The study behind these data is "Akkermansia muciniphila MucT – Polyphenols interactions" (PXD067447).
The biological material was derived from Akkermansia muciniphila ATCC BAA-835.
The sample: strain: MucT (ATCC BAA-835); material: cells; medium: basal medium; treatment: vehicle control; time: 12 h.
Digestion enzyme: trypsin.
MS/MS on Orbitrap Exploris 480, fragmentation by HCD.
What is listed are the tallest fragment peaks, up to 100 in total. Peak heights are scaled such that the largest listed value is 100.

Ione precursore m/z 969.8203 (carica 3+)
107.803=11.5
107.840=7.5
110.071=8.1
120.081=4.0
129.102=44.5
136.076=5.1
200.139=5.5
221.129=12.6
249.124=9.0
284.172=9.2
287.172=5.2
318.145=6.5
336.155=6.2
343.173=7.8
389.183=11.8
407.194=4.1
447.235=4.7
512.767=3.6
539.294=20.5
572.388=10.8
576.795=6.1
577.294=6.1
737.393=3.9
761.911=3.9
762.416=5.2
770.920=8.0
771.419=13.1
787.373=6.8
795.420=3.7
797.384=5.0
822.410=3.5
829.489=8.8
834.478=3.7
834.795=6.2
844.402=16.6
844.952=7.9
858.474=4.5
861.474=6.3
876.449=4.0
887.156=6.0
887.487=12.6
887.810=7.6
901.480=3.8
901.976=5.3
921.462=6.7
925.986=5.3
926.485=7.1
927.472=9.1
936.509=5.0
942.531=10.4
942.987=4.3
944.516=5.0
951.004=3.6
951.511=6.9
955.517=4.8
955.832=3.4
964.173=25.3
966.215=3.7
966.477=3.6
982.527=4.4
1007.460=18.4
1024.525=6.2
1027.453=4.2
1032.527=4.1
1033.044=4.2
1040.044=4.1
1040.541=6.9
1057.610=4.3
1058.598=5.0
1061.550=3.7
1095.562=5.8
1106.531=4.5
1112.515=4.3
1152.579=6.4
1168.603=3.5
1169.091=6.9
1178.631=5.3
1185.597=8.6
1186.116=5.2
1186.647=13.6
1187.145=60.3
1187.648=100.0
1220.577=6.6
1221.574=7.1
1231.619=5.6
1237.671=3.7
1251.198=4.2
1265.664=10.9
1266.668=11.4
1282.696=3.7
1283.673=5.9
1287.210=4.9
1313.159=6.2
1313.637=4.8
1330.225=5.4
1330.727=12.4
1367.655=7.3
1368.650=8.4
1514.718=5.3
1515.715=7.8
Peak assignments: y(2) = 284.17; y(3) = 447.24; y(6) = 787.37; y(7) = 844.40; y(8) = 1007.46; y(9) = 1106.53; y(10) = 1220.58; y(11) = 1367.66; y(12) = 1514.72; b(3) = 343.17; b(5) = 539.29; b(8) = 861.47; b(9) = 1024.53; b(9)(2+) = 512.77; b(10) = 1095.56; b(11) = 1152.58; b(11)(2+) = 576.80; b(12) = 1265.66; b(14)(2+) = 770.92; b(16)(2+) = 901.48; b(17)(2+) = 951.00; b(18)(2+) = 1032.53; y(1)-H2O = 129.10; b(14)-H2O(2+) = 761.91; b(14)-NH3(2+) = 762.42; a(12) = 1237.67; YGP internal = 318.15; PQY internal = 389.18; H immonium = 110.07; F immonium = 120.08; Y immonium = 136.08; b(11)(2+) isotope = 577.29; b(14)(2+) isotope = 771.42; b(16)(2+) isotope = 901.98; b(17)(2+) isotope = 951.51; y(10) isotope = 1221.57; b(12) isotope = 1266.67; y(11) isotope = 1368.65; y(12) isotope = 1515.72
Sequence: EGRPVPPQYAGLKFFNVYGPNEYHK (0.90)
Mass error: -3.9 ppm
Backbone bonds with an ion: 16 of 24
Precursor neutral mass: 2906.439 Da
Order not shown by the fragments: E1-R3, P4-V5, P6-Q8, P20-E22, H24-K25